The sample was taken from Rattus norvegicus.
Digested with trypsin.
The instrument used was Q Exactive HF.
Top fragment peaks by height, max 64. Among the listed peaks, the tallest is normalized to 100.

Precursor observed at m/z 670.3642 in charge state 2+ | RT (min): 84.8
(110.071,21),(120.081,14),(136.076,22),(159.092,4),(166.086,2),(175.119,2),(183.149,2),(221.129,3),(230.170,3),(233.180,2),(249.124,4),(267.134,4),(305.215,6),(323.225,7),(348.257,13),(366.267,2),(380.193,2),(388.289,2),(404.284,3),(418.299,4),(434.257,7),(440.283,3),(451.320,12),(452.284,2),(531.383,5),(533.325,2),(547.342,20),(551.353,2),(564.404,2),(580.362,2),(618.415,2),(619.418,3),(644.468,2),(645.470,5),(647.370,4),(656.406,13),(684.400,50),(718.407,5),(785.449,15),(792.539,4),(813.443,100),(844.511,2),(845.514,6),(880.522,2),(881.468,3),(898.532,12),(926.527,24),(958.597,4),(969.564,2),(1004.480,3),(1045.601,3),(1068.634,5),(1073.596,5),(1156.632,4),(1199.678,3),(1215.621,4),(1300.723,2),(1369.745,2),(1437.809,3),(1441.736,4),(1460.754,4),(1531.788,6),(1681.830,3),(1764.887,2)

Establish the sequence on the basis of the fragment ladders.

Converting the precursor at m/z 670.3642 (2+) to neutral mass gives 1338.714 Da.

b ions, from the N-terminus, starting at a proton (1.007):
b1 434.257: +433.250 = E with the terminal +304.21
b2 547.342: +113.085 = L/I
b3 684.400: +137.058 = H
b4 813.443: +129.043 = E
b5 926.527: +113.084 = L/I
b6 1073.596: +147.069 = F
Beyond the last b ion, up to the whole peptide (MH+, less water): 248.11 = a gap, perhaps F + T

These steps get as far as [+304.2071]-ELHELF<gap 248.11>, leaving the gaps open. Mass does not tell L from I, so L stands for either.

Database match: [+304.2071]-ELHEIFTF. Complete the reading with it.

248.11 Da is TF, whose residues add up to 248.116.
Calculated mass 1338.714 Da; observed 1338.714 Da.

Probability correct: 0.99
Annotated peaks:
| m/z | ion |
|---|---|
| 166.086 | y1 +F |
| 267.134 | y2 +T |
| 434.257 | b1 +[+304.2071]-E |
| 547.342 | b2 +L |
| 684.400 | b3 +H |
| 813.443 | b4 +E |
| 926.527 | b5 +I |
| 1073.596 | b6 +F |
| 249.124 | y2-H2O |
| 1156.632 | b7-H2O |
| 656.406 | a3 |
| 785.449 | a4 |
| 898.532 | a5 |
| 1045.601 | a6 |
| 380.193 | int(LHE) |
| 110.071 | H immonium |
| 120.081 | F immonium |
| 305.215 | cleaved tag |